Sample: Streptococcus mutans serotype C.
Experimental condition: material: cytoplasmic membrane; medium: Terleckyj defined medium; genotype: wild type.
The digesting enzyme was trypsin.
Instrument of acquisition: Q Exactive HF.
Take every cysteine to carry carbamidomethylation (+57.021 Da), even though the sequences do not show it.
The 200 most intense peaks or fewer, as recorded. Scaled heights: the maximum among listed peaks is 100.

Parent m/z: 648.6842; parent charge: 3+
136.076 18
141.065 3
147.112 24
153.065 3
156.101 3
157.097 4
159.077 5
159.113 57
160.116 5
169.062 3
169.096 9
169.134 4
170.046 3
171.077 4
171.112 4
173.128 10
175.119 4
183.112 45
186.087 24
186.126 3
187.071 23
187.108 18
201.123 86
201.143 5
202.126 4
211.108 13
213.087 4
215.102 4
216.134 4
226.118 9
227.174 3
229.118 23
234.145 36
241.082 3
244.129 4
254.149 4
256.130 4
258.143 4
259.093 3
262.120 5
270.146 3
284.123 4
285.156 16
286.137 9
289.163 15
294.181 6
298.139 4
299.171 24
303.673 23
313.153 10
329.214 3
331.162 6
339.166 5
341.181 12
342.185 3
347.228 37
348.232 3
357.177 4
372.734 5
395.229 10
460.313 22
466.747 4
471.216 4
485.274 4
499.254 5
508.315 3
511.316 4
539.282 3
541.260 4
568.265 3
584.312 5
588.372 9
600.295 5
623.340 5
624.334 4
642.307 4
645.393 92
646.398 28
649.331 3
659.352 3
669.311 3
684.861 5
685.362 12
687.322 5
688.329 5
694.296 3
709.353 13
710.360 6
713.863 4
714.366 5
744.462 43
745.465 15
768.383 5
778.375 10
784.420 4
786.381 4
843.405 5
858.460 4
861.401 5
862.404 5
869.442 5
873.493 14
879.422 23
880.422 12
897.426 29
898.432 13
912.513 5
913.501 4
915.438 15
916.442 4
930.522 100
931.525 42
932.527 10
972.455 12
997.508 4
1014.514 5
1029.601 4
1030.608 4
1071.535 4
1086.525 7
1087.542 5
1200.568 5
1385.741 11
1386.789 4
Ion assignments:
- internal AS-18, 141.065
- y1, 147.112
- internal VG, 157.097
- internal AS, 159.077
- internal VS-28, 159.113
- internal VS-28 isotope, 160.116
- internal GE-18, 169.062
- internal PA, 169.096
- internal GQ, 186.087
- internal GE, 187.071
- internal VS, 187.108
- a2, 201.123
- a2 isotope, 202.126
- b2-18, 211.108
- y2-18, 216.134
- internal IL, 227.174
- b2, 229.118
- y2, 234.145
- internal DK, 244.129
- internal PAS, 256.130
- internal TVG, 258.143
- internal VGQ, 285.156
- internal VGE, 286.137
- b3-18, 298.139
- internal GQI, 299.171
- internal SDK-18, 313.153
- y3-18, 329.214
- internal SDK, 331.162
- internal DKP, 341.181
- internal DKP isotope, 342.185
- y3, 347.228
- y3 isotope, 348.232
- internal PAST, 357.177
- y7^2, 372.734
- y4, 460.313
- b5-18, 541.260
- y5, 588.372
- y6, 645.393
- y6 isotope, 646.398
- b7-18, 709.353
- b7-18 isotope, 710.360
- y7, 744.462
- y7 isotope, 745.465
- y17^2, 858.460
- y8, 873.493
- b9-18, 897.426
- b9-18 isotope, 898.432
- y9-18, 912.513
- y9-17, 913.501
- b9, 915.438
- b9 isotope, 916.442
- y9, 930.522
- y9 isotope, 931.525
- y9 2nd isotope, 932.527
- b10, 1014.514
- y10, 1029.601
- y10 isotope, 1030.608
- b11, 1071.535
- b12, 1200.568
Best hit: EVSDKPASTVGEVGQILSK [high]
Modified residues: none; Formula: C83H142N22O31; Theoretical neutral mass: 1943.0211 Da; Explained intensity: 70%; Bonds covered: 11 of 18; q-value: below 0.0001; Order not shown by the fragments: E1-V2, S3-T9